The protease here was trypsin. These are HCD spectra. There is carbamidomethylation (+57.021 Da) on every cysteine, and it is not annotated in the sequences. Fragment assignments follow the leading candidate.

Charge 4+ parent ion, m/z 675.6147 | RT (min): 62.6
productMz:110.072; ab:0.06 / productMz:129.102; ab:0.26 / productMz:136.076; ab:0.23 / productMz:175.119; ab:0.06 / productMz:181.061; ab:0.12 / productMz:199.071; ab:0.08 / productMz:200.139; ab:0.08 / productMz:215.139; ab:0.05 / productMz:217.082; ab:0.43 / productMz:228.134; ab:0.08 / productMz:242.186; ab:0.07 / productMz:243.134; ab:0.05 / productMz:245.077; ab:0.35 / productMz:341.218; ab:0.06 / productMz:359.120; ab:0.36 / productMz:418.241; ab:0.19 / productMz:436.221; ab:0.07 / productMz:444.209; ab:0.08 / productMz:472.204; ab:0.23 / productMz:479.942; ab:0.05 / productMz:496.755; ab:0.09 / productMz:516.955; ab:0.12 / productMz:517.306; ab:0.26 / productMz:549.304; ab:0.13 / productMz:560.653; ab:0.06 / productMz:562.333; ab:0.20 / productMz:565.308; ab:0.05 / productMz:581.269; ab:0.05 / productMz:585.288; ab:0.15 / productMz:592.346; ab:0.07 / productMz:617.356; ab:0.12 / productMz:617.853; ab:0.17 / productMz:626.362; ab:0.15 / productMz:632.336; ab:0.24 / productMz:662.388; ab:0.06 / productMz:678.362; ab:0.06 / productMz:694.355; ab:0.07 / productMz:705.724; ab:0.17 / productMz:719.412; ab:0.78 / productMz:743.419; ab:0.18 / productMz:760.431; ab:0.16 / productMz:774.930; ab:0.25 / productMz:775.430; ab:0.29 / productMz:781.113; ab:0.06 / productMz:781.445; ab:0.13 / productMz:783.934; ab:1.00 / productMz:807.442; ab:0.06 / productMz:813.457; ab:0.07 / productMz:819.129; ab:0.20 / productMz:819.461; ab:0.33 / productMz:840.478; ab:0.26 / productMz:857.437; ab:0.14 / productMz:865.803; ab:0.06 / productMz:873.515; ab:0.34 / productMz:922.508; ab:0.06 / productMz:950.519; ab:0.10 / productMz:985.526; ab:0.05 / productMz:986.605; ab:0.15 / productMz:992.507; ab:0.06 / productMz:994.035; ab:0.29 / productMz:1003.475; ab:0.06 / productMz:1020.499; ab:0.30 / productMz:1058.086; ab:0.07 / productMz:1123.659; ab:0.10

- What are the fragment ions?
  y1 175.119; y4 418.241; y5 517.306; y6 632.336; y7 760.431; y8 873.515; y9 986.605; y10 1123.659; y10^2+ 562.333; y11^2+ 626.362; y13^2+ 719.412; y13^3+ 479.942; y14^2+ 783.934; y15^2+ 840.478; y15^3+ 560.653; y17^2+ 950.519; y18^2+ 994.035; y19^2+ 1058.086; y19^3+ 705.724; y20^3+ 743.419; y21^3+ 781.113; y22^3+ 819.129; b2 245.077; b3 359.120; b4 472.204; b5 585.288; b8 857.437; b9 1020.499; y11-H2O^2+ 617.356; y11-NH3^2+ 617.853; y14-H2O^2+ 774.930; y18-NH3^2+ 985.526; b9-NH3 1003.475; a2 217.082; a4 444.209; a9 992.507; internal NL-CO 200.139; internal IE-CO 215.139; internal NL 228.134; internal LK 242.186; internal IE 243.134; internal NLL 341.218; internal KSGY 436.221; imm(H) 110.072; imm(Y) 136.076; y14-H2O^2+ iso1 775.430; y21^3+ iso1 781.445; y22^3+ iso1 819.461

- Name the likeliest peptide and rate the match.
  1. DENLLKSGYIESVQHILKDVSGVR, probability 0.99

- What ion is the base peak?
  At m/z 783.934 the ion is y14^2+, which denotes the last 14 residues (ESVQHILKDVSGVR), charge 2+.

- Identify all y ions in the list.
  y1, y4, y5, y6, y7, y8, y9, y10, y11, y13, y14, y15, y17, y18, y19, y20, y21 and y22.